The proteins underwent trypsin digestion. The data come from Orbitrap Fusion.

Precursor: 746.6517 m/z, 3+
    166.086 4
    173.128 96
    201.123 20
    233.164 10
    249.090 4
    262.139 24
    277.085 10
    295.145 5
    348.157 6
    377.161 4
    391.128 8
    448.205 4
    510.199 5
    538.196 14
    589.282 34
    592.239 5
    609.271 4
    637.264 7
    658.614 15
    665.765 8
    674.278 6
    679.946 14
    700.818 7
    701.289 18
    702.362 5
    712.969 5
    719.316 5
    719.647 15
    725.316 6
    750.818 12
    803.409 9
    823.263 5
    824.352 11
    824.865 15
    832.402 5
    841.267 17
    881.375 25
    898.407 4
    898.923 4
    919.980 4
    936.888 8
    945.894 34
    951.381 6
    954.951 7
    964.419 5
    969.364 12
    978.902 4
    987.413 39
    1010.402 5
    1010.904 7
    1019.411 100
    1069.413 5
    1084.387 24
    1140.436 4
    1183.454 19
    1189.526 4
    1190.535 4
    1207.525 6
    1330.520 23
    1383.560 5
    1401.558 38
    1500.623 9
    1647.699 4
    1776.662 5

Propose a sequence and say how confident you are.
TVM[Oxidation]ENFVAFVDKC[Carboxymethyl]C[Carboxymethyl]AADDK (firm)

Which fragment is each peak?
262.139: y2 +DK, 377.161: y3 +D, 448.205: y4 +A, 841.267: y7 +C[Carboxymethyl]C[Carboxymethyl]A, 969.364: y8 +K, 1084.387: y9 +D, 1183.454: y10 +V, 592.239: y10^2, 1330.520: y11 +F, 665.765: y11^2, 1401.558: y12 +A, 701.289: y12^2, 1500.623: y13 +V, 750.818: y13^2, 1647.699: y14 +F, 824.352: y14^2, 881.375: y15^2 +N, 945.894: y16^2 +E, 1019.411: y17^2 +M[Oxidation], 679.946: y17^3, 712.969: y18^3 +V, 201.123: b2 +TV, 348.157: b3 +M[Oxidation], 823.263: y7-H2O, 1383.560: y12-H2O, 936.888: y16-H2O^2, 987.413: y17-CH4SO^2, 1010.402: y17-H2O^2, 1010.904: y17-NH3^2, 173.128: a2, 725.316: parent-CH4SO^3, 249.090: internal M[Oxidation]E-CO, 277.085: internal M[Oxidation]E, 391.128: internal M[Oxidation]EN, 538.196: internal M[Oxidation]ENF